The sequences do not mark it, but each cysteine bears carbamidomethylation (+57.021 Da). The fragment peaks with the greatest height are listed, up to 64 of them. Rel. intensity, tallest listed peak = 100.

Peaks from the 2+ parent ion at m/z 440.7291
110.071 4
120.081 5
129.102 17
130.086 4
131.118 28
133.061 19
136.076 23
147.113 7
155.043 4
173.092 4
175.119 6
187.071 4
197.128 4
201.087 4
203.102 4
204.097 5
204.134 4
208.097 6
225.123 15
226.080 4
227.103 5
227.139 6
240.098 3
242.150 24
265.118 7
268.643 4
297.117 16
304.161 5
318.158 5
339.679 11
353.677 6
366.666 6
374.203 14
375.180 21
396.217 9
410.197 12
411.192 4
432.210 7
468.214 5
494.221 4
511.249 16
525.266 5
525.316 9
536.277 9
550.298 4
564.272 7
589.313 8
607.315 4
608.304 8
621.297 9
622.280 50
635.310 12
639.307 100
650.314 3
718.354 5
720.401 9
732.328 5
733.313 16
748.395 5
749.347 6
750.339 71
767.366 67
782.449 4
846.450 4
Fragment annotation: 175.119 y1, 304.161 y2, 639.307 y5, 767.366 y6, 242.150 b2, 621.297 y5-H2O, 622.280 y5-NH3, 750.339 y6-NH3, 375.180 y6-H2O++, 225.123 b2-NH3
Putative IDs:
1. LQEALER, carrying a sodium ion in place of a proton (+21.982 Da) at an undetermined site - 0.90

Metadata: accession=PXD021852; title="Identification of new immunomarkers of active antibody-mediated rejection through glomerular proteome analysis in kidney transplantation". In terms of species, the sample is from Homo sapiens. Experimental condition: material: laser-microdissected glomeruli from FFPE kidney allograft biopsy. Protease: trypsin. What were the spectra measured on? Orbitrap Fusion Lumos.